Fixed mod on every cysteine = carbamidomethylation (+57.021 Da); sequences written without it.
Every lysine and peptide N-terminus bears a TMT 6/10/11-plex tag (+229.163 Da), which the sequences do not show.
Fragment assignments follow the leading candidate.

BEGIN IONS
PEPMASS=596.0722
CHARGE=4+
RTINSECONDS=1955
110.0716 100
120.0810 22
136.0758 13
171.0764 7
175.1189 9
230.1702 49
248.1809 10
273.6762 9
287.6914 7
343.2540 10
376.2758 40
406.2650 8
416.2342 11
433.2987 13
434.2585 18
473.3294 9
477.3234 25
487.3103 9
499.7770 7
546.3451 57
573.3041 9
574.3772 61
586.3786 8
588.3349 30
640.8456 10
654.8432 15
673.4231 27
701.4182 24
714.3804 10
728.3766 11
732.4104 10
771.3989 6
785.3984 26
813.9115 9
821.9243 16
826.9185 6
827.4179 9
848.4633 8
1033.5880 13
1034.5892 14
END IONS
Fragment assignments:
376.2758  y1 +K
477.3234  y2 +T
574.3772  y3 +P
287.6914  y3++
416.2342  b2 +AD
499.7770  b7++
654.8432  b9++ +FY
728.3766  b10++ +F
785.3984  b11++ +N
826.9185  b12-H2O++
110.0716  imm H
120.0810  imm F
136.0758  imm Y
230.1702  cleaved tag
827.4179  b12-H2O++ M+1
Peptide call: ADTVRPEFYFNTHPTK, 99%
Modifications: only the fixed ones
Formula: C104[13C]8H167N25[15N]2O30
Explained intensity: 53%
Measured neutral mass: 2380.260 Da
Order not shown by the fragments: A1-D2, T3-E7, F8-Y9, T12-H13

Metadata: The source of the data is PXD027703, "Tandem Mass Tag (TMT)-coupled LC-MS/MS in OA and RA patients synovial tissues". The specimen is from Homo sapiens. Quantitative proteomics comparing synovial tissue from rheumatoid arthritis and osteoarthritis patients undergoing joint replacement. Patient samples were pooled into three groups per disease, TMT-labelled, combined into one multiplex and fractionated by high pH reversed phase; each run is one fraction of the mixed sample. Experimental condition: run type: fraction series; material: synovial tissue; mixed groups: rheumatoid arthritis pools and osteoarthritis pools; extract: high pH reversed-phase peptide fraction. Proteolytic enzyme: trypsin. Spectra were acquired by HCD fragmentation; the instrument was Q Exactive.